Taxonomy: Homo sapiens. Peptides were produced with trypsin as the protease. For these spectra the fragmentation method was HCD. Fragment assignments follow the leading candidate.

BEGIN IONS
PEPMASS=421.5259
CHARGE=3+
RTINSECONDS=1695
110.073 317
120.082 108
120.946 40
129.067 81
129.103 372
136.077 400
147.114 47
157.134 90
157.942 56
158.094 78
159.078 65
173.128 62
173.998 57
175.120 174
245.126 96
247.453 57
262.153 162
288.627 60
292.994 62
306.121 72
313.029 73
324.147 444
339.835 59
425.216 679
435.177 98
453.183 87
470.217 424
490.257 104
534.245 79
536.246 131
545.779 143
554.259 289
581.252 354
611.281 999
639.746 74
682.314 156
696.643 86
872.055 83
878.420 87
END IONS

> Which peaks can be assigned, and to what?
175.120 (y1), 262.153 (y2), 425.216 (y3), 554.259 (y4), 611.281 (y5), 682.314 (y6), 470.217 (y8++), 324.147 (b2), 453.183 (b3), 581.252 (b4), 158.094 (y1-NH3), 245.126 (y2-NH3), 536.246 (y4-H2O), 435.177 (b3-H2O), 129.067 (internal AG), 110.073 (Imm-H), 136.077 (Imm-Y)

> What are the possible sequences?
HWEQAGEYSR
Confidence: very strong

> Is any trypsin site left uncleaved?
None were missed.

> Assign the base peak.
m/z 611.281 corresponds to y5, i.e. the last 5 residues (GEYSR), charge 1+.